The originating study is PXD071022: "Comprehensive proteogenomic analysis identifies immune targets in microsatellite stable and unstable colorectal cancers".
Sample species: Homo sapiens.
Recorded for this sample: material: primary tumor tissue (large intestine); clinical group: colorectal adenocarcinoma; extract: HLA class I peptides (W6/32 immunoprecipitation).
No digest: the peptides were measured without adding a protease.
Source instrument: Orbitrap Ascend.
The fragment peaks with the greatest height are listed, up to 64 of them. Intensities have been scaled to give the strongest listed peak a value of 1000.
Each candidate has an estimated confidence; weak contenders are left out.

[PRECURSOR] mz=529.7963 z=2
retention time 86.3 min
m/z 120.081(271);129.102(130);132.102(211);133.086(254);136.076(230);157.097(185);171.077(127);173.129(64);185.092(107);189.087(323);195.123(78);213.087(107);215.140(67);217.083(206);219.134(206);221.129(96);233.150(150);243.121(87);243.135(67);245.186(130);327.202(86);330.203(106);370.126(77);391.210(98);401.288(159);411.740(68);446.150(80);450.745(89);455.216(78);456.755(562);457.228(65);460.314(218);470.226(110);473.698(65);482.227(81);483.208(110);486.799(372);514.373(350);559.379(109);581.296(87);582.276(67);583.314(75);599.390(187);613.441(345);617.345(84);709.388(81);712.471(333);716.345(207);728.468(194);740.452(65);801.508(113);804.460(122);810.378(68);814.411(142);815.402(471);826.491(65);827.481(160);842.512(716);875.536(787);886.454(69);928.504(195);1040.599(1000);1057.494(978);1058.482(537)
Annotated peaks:
132.102: y1 +I
245.186: y2 +L
401.288: y3 +R
514.373: y4 +I
613.441: y5 +V
728.468: y6 +D
842.512: y7 +N
217.083: b2 +SE
446.150: b4 +ND
814.411: b7 +VIR
189.087: a2
Assignment: SENDVIRLI 99%
PTMs: none; Theoretical neutral mass: 1057.5768 Da; Error: +1.2 ppm; Explained intensity: 22%; Cleavages seen: 7 of 8; Protein: Serine/threonine-protein kinase 17B (STK17B, O94768); Order taken from the database: S1-E2
Likely interfering peptide: SPYLRPLTL (2+), giving b2 185.092, y2 233.150, y5 599.390, b5 617.345, y6 712.471, b7 827.481, y7 875.536